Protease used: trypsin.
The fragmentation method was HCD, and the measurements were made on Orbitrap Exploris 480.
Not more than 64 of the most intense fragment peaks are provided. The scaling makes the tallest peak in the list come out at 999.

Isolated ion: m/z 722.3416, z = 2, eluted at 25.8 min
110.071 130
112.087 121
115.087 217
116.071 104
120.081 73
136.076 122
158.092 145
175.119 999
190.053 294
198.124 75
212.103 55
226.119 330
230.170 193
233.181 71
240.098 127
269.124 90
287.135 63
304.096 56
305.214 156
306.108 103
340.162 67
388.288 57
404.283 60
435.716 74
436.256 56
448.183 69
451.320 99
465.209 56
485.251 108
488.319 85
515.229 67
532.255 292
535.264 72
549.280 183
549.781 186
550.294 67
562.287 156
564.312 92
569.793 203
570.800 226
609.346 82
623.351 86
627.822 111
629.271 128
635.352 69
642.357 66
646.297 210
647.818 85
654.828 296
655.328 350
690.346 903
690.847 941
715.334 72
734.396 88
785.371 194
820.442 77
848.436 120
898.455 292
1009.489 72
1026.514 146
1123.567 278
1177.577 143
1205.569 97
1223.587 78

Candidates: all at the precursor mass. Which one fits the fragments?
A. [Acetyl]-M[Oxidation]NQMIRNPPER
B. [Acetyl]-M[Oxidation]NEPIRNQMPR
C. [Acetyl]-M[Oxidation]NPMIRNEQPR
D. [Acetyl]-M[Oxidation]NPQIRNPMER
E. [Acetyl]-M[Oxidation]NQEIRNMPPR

Chosen: D ([Acetyl]-M[Oxidation]NPQIRNPMER). Match counts for b and y ions: 5 for A, 5 for B, 5 for C, 8 for D and 5 for E.

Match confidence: 99%
Identified fragments: Imm-R-NH3 at 112.087 | y1-NH3 at 158.092 | y1 at 175.119 | b1 at 190.053 | b2-CH4SO at 240.098 | y2-NH3 at 287.135 | b2 at 304.096 | internal-NPQ at 340.162 | b4-CH4SO at 465.209 | y4-NH3 at 515.229 | y4 at 532.255 | y9-NH3^2+ at 562.287 | y9^2+ at 570.800 | internal-PQIRN at 609.346 | y10^2+ at 627.822 | y5-NH3 at 629.271 | y5 at 646.297 | p-CH4SO^2+ at 690.346 | p-CH4SO^2+ iso1 at 690.847 | b6-CH4SO at 734.396 | y6-NH3 at 785.371 | b7-CH4SO at 848.436 | y7-NH3 at 898.455 | b8 at 1009.489 | y8-NH3 at 1026.514 | y9-NH3 at 1123.567 | b10-CH4SO at 1205.569